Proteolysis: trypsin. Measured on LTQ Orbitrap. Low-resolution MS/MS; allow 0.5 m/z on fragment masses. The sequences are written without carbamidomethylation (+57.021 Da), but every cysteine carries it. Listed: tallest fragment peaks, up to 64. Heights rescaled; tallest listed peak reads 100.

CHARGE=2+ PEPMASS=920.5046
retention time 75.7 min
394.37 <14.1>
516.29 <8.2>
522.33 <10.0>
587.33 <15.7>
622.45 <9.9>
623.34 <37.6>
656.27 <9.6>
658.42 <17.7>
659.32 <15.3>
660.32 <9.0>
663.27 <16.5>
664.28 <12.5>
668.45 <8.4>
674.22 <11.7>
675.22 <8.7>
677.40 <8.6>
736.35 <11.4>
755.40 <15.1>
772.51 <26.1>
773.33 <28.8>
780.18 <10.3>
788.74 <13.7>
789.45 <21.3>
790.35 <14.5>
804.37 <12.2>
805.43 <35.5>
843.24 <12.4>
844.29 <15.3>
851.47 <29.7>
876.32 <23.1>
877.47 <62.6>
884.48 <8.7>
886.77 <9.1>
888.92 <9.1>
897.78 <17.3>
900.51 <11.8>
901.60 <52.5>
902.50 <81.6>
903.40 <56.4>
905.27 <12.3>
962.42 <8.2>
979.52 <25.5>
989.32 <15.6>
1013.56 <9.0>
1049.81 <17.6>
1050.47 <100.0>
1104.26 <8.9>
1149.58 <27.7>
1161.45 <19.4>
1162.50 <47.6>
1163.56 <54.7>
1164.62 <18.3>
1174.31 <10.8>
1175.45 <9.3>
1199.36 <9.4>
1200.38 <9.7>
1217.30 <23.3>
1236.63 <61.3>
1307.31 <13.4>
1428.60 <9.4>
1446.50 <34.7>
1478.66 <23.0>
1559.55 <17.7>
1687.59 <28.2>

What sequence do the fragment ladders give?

Precursor record: m/z 920.5046 | charge 2+ | neutral mass 1838.995 Da.

y series (read from the C-terminus; start 19.018, water plus a proton):
y? 394.37: +375.35 = an unresolved gap
y? 522.33: +127.96 = K/Q
y? 623.34: +101.01 = T
y? 736.35: +113.01 = L/I
y? 851.47: +115.12 = D
y? 979.52: +128.05 = K/Q
y? 1050.47: +70.95 = A
y? 1149.58: +99.11 = V
y? 1236.63: +87.05 = S
y? 1478.66: +242.03 = possibly E + L/I, or K/Q + N
Whole peptide (MH+) minus the last y ion: 361.34 = an unresolved gap

b series, reading in from the N-terminus, initial value a proton (1.007):
b? 989.32: +988.31 = an unresolved gap
b? 1104.26: +114.94 = D
b? 1446.50: +342.24 = possibly R + W
b? 1559.55: +113.05 = L/I
b? 1687.59: +128.04 = K/Q
Mass difference, last b ion to MH+ minus H2O: 134.40 = an unresolved gap

So far the sequence reads [gap 361.34][gap 242.03]SVA(K/Q)DLT(K/Q)L(K/Q)[gap 134.40], with masses in place of the unread parts. Leu and Ile weigh the same, so both are written L.

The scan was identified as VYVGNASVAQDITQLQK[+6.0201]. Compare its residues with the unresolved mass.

Gap 361.34 -> VYV (361.200)
Gap 242.03 -> GNA (242.102)
Gap 134.40 -> K[+6.0201] (134.115)
Its calculated mass is 1838.983 Da, and the precursor gives 1838.995.

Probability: 0.99
Fragment ions: y9 at 1050.47 | y11 at 1236.63 | y5 at 623.34 | b14 at 1446.50 | y7 at 851.47 | b8-17 at 773.33 | b16 at 1687.59 | y10 at 1149.58 | y8 at 979.52 | y14 at 1478.66 | y15^2 at 789.45 | b15 at 1559.55 | a7 at 663.27 | b6-17 at 587.33 | b10 at 989.32 | b9-17 at 844.29 | y3 at 394.37 | b9-18 at 843.24 | b7-17 at 674.22 | y6 at 736.35 | y4 at 522.33 | b12-17 at 1200.38 | b12-18 at 1199.36 | b14-18 at 1428.60 | b11 at 1104.26 | b5-17 at 516.29 | y8-17 at 962.42